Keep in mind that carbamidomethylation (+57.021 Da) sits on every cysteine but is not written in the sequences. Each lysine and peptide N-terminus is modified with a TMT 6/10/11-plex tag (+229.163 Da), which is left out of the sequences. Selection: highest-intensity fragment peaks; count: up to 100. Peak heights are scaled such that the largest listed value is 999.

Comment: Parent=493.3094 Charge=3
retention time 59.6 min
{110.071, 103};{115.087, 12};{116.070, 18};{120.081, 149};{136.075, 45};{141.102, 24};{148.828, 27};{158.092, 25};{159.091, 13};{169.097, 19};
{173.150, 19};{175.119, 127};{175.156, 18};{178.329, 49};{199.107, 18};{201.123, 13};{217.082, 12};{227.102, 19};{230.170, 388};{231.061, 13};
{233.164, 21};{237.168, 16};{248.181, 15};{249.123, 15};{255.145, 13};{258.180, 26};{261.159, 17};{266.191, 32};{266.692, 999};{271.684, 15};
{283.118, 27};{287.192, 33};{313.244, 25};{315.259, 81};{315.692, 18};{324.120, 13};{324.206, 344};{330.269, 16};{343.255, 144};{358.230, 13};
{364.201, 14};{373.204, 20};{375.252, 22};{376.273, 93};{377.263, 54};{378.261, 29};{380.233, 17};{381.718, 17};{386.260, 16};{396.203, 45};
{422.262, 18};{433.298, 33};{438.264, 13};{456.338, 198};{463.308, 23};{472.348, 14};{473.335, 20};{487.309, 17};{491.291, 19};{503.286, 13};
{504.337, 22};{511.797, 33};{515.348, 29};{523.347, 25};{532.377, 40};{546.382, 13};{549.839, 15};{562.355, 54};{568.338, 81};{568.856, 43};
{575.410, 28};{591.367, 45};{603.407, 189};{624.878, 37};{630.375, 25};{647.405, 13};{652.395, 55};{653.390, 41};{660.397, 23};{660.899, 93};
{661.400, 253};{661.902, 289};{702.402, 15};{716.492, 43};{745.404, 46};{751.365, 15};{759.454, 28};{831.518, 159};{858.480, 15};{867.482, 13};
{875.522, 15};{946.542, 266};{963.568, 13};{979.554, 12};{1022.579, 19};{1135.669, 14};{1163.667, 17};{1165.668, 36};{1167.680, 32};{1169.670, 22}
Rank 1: ILFLDDKR
Match confidence: 99%
Molecular formula: C63[13C]8H118N14[15N]2O17; Calculated monoisotopic mass: 1476.9070 Da; Share of listed intensity explained: 62%; Cleavages seen: 7 of 7; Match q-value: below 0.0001; Observed mass: 1476.906 Da
Peaks accounted for:
mz,ion
266.69,y2²⁺
230.17,tag ion
324.21,y3²⁺
946.54,b6
456.34,b2
603.41,b3
831.52,b5
120.08,imm F
343.26,b1
175.12,y1
315.26,a1
568.34,y7²⁺
745.40,y4-NH3
716.49,b4
532.38,y2
511.80,y6²⁺
515.35,y2-NH3
575.41,a3
258.18,y2-NH3²⁺
158.09,y1-NH3
630.38,y3-NH3
233.16,internal LF-CO
373.20,y4-NH3²⁺
1022.58,y6
315.69,y3-NH3²⁺
381.72,y4²⁺
487.31,precursor-H2O³⁺
261.16,internal LF
875.52,y5
858.48,y5-NH3
1135.67,y7
438.26,y5²⁺
647.41,y3
503.29,y6-NH3²⁺
231.06,internal DD

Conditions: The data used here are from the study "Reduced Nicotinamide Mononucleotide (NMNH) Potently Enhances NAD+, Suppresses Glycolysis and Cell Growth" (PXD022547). The sample was obtained from Homo sapiens. Sample details: material: cultured cells. The proteins underwent trypsin digestion. Fragment spectra were generated by HCD and measured on Orbitrap Fusion Lumos.